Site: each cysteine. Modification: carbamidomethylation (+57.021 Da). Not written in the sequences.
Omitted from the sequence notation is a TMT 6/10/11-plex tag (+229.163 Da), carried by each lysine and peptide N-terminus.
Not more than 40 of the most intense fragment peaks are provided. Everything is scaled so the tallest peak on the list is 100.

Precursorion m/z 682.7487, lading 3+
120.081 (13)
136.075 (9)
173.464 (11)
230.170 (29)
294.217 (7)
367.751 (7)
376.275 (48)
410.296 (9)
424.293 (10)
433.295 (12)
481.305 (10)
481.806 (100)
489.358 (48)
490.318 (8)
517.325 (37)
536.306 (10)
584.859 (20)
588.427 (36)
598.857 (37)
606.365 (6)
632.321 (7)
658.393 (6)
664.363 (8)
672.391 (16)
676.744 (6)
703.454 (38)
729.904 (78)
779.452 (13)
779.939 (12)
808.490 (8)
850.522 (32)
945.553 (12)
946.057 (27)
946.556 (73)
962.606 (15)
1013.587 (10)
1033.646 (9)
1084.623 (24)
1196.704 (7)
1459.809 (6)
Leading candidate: KFLDAYFDVLK, 90%
Mods: only the fixed ones
Error: +3.6 ppm
Bonds covered: 10 of 10
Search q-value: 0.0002
From protein: alpha-glucosidase (CTHT_0031850, G0S4V9)
Taxon: Chaetomium thermophilum
Identified fragments: b4(2+) = 481.806, b8(2+) = 729.904, y1 = 376.275, y2 = 489.358, y4 = 703.454, b6(2+) = 598.857, b5(2+) = 517.325, y3 = 588.427, y5 = 850.522, tag ion = 230.170, y7 = 1084.623, b7(2+) = 672.391, b4 = 962.606, F immonium = 120.081, b3(2+) = 424.293, y6 = 1013.587, Y immonium = 136.075, b5 = 1033.646, b6 = 1196.704, b2(2+) = 367.751, b1(2+) = 294.217, precursor-H2O(3+) = 676.744, y10 = 1459.809

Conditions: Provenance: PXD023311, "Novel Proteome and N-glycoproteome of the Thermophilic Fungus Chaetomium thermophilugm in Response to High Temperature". Source species: Thermochaetoides thermophila. Experimental condition: strain: CGMCC 3.17990; material: mycelium; medium: CCM medium; time: 3 days growth; temperature: 30, 50 and 55 °C mixed in one TMT set; fraction: 3. Digestion enzyme: trypsin. Spectra were recorded on Q Exactive Plus using HCD fragmentation.